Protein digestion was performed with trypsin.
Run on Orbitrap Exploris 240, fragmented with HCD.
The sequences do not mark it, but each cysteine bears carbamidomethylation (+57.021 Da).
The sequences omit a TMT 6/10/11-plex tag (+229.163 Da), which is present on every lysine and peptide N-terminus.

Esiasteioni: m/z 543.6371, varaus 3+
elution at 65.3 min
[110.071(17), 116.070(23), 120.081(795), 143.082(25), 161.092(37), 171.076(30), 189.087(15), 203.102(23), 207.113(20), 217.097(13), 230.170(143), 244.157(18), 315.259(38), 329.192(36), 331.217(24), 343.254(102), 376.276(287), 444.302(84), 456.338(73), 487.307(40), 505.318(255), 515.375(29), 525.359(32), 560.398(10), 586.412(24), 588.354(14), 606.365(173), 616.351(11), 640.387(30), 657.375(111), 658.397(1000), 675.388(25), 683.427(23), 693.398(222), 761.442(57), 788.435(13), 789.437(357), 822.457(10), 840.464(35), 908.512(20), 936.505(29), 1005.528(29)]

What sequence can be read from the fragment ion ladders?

The neutral mass is 1627.889 Da for the 3+ precursor at m/z 543.6371.

We read the y series from the C-terminus, starting from water plus a proton (19.018):
y1 376.276: +357.258 = K(+229.16)
y2 505.318: +129.042 = E
y3 606.365: +101.047 = T
y4 693.398: +87.033 = S
y5 840.464: +147.066 = F
From the final y ion to the whole peptide (MH+): 788.43 = unidentified residues

Stepping through the b ions from the N-terminus, beginning from a proton (1.007):
b1 343.254: +342.247 = L/I with the terminal +229.16
b2 456.338: +113.084 = L/I
b4 658.397: +202.059 = a gap, perhaps A + M, or D + S
b5 789.437: +131.040 = M
b6 936.505: +147.068 = F

What the steps support is LL[202.059 Da]MFSTEK; they leave the rest open. L stands for leucine or isoleucine, which have the same mass.

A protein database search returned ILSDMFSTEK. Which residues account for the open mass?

- SD: calculated 202.059, observed 202.059
Peptide mass: 1627.890 Da (calculated).

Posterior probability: 99%
Ion assignments:
376.28	y1
505.32	y2
606.37	y3
693.40	y4
840.46	y5
343.25	b1
456.34	b2
658.40	b4
789.44	b5
936.51	b6
487.31	y2-H2O
244.16	y2-H2O^2
588.35	y3-H2O
675.39	y4-H2O
822.46	y5-H2O
525.36	b3-H2O
640.39	b4-H2O
1005.53	b7-H2O
315.26	a1
515.38	a3
761.44	a5
908.51	a6
161.09	internal ST-CO
171.08	internal ST-H2O
189.09	internal ST
120.08	imm(F)
230.17	intact tag